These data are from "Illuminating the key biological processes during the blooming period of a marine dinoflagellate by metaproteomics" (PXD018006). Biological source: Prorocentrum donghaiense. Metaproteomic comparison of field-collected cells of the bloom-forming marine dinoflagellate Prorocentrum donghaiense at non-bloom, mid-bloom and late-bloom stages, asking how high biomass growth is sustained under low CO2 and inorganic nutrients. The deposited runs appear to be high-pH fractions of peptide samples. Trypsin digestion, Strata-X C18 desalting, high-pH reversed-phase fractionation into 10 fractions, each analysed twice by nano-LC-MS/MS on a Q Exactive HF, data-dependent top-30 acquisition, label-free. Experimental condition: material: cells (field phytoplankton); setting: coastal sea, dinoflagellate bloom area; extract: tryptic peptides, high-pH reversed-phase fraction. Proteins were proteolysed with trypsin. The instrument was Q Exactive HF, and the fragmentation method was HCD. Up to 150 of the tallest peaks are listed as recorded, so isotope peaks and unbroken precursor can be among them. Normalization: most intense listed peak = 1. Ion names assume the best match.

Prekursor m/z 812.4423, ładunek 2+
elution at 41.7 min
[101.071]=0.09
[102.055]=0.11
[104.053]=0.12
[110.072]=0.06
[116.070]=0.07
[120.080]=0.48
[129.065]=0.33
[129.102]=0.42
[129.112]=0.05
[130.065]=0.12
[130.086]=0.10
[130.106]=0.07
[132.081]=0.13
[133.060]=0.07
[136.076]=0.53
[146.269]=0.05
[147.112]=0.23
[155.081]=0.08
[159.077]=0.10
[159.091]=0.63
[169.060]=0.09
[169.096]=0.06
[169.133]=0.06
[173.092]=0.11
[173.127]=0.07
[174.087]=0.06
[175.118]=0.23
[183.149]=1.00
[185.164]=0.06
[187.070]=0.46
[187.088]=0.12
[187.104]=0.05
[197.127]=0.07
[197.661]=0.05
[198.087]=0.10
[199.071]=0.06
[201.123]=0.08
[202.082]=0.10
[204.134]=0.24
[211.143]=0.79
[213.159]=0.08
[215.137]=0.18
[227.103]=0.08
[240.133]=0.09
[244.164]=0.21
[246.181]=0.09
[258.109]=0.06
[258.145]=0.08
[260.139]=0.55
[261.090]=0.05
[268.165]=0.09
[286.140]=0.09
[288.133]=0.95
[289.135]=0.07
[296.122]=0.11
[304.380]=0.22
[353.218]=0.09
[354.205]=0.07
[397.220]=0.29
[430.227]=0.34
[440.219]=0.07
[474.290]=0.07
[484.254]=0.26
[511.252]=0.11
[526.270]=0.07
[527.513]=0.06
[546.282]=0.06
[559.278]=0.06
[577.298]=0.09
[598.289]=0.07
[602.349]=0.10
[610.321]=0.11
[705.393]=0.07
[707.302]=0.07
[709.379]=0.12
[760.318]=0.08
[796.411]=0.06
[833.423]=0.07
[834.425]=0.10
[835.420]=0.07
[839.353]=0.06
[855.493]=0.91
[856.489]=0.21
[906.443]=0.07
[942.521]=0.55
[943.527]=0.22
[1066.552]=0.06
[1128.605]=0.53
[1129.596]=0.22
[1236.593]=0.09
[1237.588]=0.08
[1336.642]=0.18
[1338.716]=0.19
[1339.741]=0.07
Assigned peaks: y1 = 147.112, y2 = 246.181, y4 = 474.290, y5 = 602.349, y8 = 855.493, y9 = 942.521, y10 = 1128.605, b2 = 187.070, b3 = 286.140, y1-H2O = 129.102, y1-NH3 = 130.086, b2-H2O = 169.060, a1 = 102.055, a2 = 159.077, a3 = 258.145, int PLW = 397.220, int PLWS = 484.254, int PGVQE = 511.252, int PGVQEV = 610.321, Imm-Q = 101.071, Imm-W = 159.091, y9 isotope = 943.527
Best match: EGVPLWSPGVQEVVK
Confidence: confident
Precursor mass error: +2.0 ppm
Intensity explained: 34%
Bond coverage: 9 of 14
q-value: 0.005
Source protein: phosphoserine phosphatase (PCOR1329_LOCUS36583, A0ABN9T8E8)
Residues: 151-165
Neutral mass: 1622.870 Da